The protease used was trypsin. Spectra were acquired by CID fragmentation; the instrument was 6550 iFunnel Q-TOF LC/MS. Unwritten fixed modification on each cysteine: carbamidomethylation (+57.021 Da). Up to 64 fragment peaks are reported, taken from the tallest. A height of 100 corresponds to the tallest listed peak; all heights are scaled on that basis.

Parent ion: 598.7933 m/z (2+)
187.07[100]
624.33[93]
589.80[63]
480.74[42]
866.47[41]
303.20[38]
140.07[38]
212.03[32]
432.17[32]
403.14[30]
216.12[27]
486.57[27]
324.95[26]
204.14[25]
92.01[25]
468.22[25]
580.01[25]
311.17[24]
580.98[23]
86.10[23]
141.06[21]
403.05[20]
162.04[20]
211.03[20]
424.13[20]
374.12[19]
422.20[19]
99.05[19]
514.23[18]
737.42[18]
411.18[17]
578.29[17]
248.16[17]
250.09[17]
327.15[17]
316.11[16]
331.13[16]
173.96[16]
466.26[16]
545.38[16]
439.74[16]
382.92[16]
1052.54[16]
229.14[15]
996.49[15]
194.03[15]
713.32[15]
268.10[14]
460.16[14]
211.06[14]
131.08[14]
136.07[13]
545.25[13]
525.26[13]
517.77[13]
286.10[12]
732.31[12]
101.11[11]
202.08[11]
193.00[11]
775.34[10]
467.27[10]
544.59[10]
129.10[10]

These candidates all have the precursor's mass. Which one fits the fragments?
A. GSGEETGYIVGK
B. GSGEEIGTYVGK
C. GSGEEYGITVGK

B - GSGEEIGTYVGK. b and y ions matched in the spectrum: 8 for A, 10 for B and 8 for C.

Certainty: 0.99
Peak annotations:
204.14: y2
303.20: y3
466.26: y4
624.33: y6
737.42: y7
866.47: y8
1052.54: y10
202.08: b3
331.13: b4
460.16: b5
129.10: y1-H2O
517.77: y10-H2O(2+)
713.32: b8-H2O
432.17: a5
589.80: parent-H2O(2+)
316.11: GEE internal
86.10: imm L/I
136.07: imm Y